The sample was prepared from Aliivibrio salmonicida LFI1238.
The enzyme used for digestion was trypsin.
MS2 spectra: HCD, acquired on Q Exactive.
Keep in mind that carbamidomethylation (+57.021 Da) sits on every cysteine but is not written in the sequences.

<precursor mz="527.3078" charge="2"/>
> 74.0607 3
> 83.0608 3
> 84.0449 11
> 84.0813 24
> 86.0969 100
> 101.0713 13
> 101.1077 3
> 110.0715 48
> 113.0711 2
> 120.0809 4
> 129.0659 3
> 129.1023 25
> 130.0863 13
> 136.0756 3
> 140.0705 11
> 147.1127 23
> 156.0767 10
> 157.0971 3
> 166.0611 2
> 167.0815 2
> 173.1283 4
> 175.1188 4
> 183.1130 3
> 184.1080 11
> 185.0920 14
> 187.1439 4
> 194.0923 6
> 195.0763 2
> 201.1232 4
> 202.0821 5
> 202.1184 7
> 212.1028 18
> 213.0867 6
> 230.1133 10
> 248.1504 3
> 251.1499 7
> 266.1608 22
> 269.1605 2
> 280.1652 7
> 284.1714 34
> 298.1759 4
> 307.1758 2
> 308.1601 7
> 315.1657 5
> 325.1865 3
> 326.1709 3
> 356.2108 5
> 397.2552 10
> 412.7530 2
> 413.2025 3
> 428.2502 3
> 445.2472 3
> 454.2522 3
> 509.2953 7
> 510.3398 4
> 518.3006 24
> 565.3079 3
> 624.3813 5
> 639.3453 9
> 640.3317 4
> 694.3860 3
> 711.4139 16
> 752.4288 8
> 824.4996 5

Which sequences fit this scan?
* QTISNIIHK [high]

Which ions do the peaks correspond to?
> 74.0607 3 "imm(T)"
> 83.0608 3 "?"
> 84.0449 11 "imm(Q-NH3)"
> 84.0813 24 "imm(K-NH3)"
> 86.0969 100 "imm(L/I)"
> 101.0713 13 "a1"
> 101.1077 3 "imm(K)"
> 110.0715 48 "imm(H)"
> 113.0711 2 "?"
> 120.0809 4 "?"
> 129.0659 3 "?"
> 129.1023 25 "y1-H2O"
> 130.0863 13 "y1-NH3"
> 136.0756 3 "?"
> 140.0705 11 "?"
> 147.1127 23 "y1"
> 156.0767 10 "?"
> 157.0971 3 "?"
> 166.0611 2 "?"
> 167.0815 2 "?"
> 173.1283 4 "IS-CO internal"
> 175.1188 4 "?"
> 183.1130 3 "IS-H2O internal"
> 184.1080 11 "?"
> 185.0920 14 "?"
> 187.1439 4 "?"
> 194.0923 6 "?"
> 195.0763 2 "?"
> 201.1232 4 "IS internal"
> 202.0821 5 "SN internal"
> 202.1184 7 "a2"
> 212.1028 18 "b2-H2O"
> 213.0867 6 "b2-NH3"
> 230.1133 10 "b2"
> 248.1504 3 "?"
> 251.1499 7 "IH internal"
> 266.1608 22 "y2-H2O"
> 269.1605 2 "?"
> 280.1652 7 "?"
> 284.1714 34 "y2"
> 298.1759 4 "?"
> 307.1758 2 "?"
> 308.1601 7 "?"
> 315.1657 5 "ISN internal"
> 325.1865 3 "b3-H2O"
> 326.1709 3 "b3-NH3"
> 356.2108 5 "y6²⁺"
> 397.2552 10 "y3"
> 412.7530 2 "y7²⁺"
> 413.2025 3 "b4-NH3"
> 428.2502 3 "ISNI internal"
> 445.2472 3 "b8-H2O²⁺"
> 454.2522 3 "b8²⁺"
> 509.2953 7 "?"
> 510.3398 4 "y4"
> 518.3006 24 "precursor-H2O²⁺"
> 565.3079 3 "?"
> 624.3813 5 "y5"
> 639.3453 9 "b6-H2O"
> 640.3317 4 "b6-NH3"
> 694.3860 3 "y6-NH3"
> 711.4139 16 "y6"
> 752.4288 8 "b7-H2O"
> 824.4996 5 "y7"

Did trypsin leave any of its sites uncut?
No site was missed.

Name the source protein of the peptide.
Phospho-2-dehydro-3-deoxyheptonate aldolase (aroF, B6EGC3), residues 42 to 50.

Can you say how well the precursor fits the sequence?
The theoretical value, m/z 527.3062, yields a relative error of +3.0 ppm.